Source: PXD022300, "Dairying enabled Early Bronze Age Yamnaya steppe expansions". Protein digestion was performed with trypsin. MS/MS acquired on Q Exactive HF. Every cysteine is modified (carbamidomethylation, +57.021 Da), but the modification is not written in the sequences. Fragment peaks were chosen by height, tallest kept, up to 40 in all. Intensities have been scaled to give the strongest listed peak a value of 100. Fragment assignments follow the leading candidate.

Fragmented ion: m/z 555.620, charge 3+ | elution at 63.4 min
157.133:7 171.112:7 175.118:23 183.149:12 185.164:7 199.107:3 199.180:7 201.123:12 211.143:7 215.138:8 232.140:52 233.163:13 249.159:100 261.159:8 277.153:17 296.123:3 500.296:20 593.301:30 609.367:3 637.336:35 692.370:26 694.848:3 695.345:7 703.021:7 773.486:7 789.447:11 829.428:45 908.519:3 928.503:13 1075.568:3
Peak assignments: 171.11 int(PT-CO); 175.12 y1+; 199.11 int(PT); 232.14 y2+; 249.16 a2+; 277.15 b2+; 593.30 y5+; 637.34 y11++; 692.37 y6+; 694.85 y12++; 829.43 y7+; 928.50 y8+; 1075.57 y9+
Call: YIDPTFVHVFVDGR
Match probability: 99%
Modifications: none | Elemental formula: C79H113N19O21 | Backbone bonds with an ion: 9 of 13 | Neutral mass: 1663.838 Da | Order not shown by the fragments: Y1-I2, P4-T5, F10-D12